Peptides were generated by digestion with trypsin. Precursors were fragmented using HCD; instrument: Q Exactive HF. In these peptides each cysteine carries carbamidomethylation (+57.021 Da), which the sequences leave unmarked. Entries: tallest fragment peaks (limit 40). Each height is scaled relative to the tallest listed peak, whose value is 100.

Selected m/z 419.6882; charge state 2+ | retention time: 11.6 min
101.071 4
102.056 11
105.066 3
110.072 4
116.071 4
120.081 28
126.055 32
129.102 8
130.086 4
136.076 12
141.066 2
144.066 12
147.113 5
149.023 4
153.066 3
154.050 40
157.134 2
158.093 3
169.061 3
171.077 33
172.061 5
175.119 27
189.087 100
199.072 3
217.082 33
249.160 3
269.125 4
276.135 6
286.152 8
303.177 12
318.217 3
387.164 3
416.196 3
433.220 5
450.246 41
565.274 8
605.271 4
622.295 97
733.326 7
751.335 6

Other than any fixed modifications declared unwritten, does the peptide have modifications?
No.

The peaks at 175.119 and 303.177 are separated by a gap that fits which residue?
The observed gap, 128.058, agrees with the residue mass of glutamine (Q), 128.059.

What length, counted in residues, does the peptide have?
Peptide length = 7 residues.

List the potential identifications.
SEGDFQR [secure, 99%]

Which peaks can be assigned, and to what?
101.07 [immonium Q]; 102.06 [immonium E]; 120.08 [immonium F]; 158.09 [y1-NH3]; 175.12 [y1]; 189.09 [a2]; 199.07 [b2-H2O]; 217.08 [b2]; 276.14 [internal FQ]; 286.15 [y2-NH3]; 303.18 [y2]; 433.22 [y3-NH3]; 450.25 [y3]; 565.27 [y4]; 605.27 [y5-NH3]; 622.30 [y5]; 733.33 [y6-H2O]; 751.34 [y6]

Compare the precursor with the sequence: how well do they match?
Error +0.2 ppm vs. calculated m/z 419.6881.

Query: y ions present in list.
y1, y2, y3, y4, y5 and y6.